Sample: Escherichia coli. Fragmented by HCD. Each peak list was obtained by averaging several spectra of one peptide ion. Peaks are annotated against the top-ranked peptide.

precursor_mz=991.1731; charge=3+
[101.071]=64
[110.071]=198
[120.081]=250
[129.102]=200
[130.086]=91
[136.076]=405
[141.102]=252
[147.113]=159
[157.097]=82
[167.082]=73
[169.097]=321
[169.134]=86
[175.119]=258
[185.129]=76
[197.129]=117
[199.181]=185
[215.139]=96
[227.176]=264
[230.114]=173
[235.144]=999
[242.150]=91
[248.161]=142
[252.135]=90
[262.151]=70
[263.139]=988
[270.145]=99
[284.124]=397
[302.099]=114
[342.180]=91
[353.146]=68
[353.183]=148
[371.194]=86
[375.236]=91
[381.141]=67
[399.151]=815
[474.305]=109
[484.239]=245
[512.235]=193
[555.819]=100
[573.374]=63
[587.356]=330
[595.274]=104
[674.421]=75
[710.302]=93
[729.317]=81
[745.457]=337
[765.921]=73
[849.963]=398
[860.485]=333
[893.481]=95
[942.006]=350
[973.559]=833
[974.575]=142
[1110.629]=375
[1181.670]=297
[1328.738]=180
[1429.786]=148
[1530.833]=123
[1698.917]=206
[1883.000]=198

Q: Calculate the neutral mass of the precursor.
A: Multiplying (m/z − 1.00728) by 3 gives a neutral mass of 2970.497 Da.

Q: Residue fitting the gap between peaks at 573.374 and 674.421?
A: A difference of 101.047 is observed; it matches threonine (T), residue mass 101.048.

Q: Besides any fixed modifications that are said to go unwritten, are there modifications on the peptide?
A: No modification to report.

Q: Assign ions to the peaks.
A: y1 +R at 175.119, y2 +S at 262.151, y3 +L at 375.236, y4 +V at 474.305, y5 +V at 573.374, y6 +T at 674.421, y7 +A at 745.457, y8 +D at 860.485, y10 +HL at 1110.629, y10++ at 555.819, y11 +A at 1181.670, y12 +F at 1328.738, y13 +T at 1429.786, y14 +T at 1530.833, y14++ at 765.921, y16 +PA at 1698.917, y16++ at 849.963, y17++ +S at 893.481, y18 +P at 1883.000, y18++ at 942.006, b2 +VY at 263.139, a2 at 235.144, internal-PA-CO at 141.102, internal-PA at 169.097, internal-VP-CO at 169.134, internal-VP at 197.129, internal-LT at 215.139, internal-PAT-H2O at 252.135, internal-PAT at 270.145, internal-PAD at 284.124, internal-ADD at 302.099, internal-PSPA at 353.183, internal-PATT at 371.194, internal-PADD at 399.151, internal-PADDL at 512.235, imm(H) at 110.071, imm(F) at 120.081, imm(Y) at 136.076

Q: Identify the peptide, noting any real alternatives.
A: VYVPADDLTDPSPATTFAHLDATVVLSR, confident, 99%

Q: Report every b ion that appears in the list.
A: b2.

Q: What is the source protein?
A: ATP synthase subunit beta (atpD, P0ABB4), residues 297 to 324.